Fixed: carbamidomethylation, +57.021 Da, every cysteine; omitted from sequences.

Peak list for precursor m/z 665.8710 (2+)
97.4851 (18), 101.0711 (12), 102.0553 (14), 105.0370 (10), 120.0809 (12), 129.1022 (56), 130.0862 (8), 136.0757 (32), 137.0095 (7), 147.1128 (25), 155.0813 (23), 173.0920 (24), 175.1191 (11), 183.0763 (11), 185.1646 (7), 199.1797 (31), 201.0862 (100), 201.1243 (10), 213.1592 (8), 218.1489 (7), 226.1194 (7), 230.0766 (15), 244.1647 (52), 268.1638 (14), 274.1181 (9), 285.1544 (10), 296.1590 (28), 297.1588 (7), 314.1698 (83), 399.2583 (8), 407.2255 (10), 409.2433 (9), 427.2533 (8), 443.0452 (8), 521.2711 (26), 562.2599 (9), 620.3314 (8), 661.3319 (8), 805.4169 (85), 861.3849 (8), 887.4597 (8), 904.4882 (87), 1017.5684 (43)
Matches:
1) EAIIVGQVNYPK: fair, 70%
2) EALIVGQVNYPK: speculative, 30%
These differ only by I and L, which have the same mass.
Peak assignments under the best match: [(101.0711, "immonium Q"), (102.0553, "a1"), (129.1022, "y1-H2O"), (130.0862, "y1-NH3"), (136.0757, "immonium Y"), (147.1128, "y1"), (173.0920, "a2"), (183.0763, "b2-H2O"), (185.1646, "int IV-CO"), (201.0862, "b2"), (213.1592, "int IV"), (244.1647, "y2"), (285.1544, "int VGQ"), (296.1590, "b3-H2O"), (314.1698, "b3"), (399.2583, "a4"), (407.2255, "y3"), (409.2433, "b4-H2O"), (427.2533, "b4"), (521.2711, "y4"), (620.3314, "y5"), (805.4169, "y7"), (887.4597, "y8-NH3"), (904.4882, "y8"), (1017.5684, "y9")]

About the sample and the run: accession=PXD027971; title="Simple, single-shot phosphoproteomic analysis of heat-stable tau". Organisms in this study: Macaca mulatta and Rattus norvegicus. Sample details: material: dorsolateral prefrontal cortex; time: 19.5 years of age; age group: aged, low tau phosphorylation; extract: heat-stable fraction, total lysate (unenriched). The digestion used trypsin. Acquisition was done on Q Exactive.